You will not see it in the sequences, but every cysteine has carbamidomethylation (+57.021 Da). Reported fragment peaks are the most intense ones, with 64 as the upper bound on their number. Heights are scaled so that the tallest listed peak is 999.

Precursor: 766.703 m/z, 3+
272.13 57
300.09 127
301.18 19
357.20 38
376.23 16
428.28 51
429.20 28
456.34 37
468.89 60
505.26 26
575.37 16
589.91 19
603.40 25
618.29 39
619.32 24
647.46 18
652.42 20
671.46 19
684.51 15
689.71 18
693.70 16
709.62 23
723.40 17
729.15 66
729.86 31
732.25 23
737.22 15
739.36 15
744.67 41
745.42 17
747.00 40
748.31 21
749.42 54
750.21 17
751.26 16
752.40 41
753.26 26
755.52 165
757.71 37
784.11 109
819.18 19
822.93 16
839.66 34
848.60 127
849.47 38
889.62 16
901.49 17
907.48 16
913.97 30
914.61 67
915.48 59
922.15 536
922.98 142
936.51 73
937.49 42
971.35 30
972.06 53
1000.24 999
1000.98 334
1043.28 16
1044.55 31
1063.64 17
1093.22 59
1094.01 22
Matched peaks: y(7) at 936.51; y(12)++ at 755.52; y(13)++ +G at 784.11; y(14)++ +E at 848.60; y(15)++ +F at 922.15; y(17)++ +GV at 1000.24; y(18)++ +W at 1093.22; b(2) +LW at 300.09; b(3) +G at 357.20; b(4) +V at 456.34; b(5) +F at 603.40; b(6) +E at 732.25; a(2) at 272.13; y(7) isotope at 937.49
Top hit: LWGVFEGSEDNKPPAWFYR
Confidence: confident
Other contenders: n/a
Mods: none; Formula: C110H148N26O29; Intensity explained: 57%; Bond coverage: 8 of 18; Protein: Uncharacterized protein (Tb08.28L1.320, Q57YY3); Position in protein: 123-141; Protein's organism: Trypanosoma brucei

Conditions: The sample under study is from Trypanosoma brucei brucei TREU927. Protein cleavage by trypsin. Measurements were performed with LTQ Orbitrap Elite as the instrument. Fragment m/z values are accurate only to about 0.5.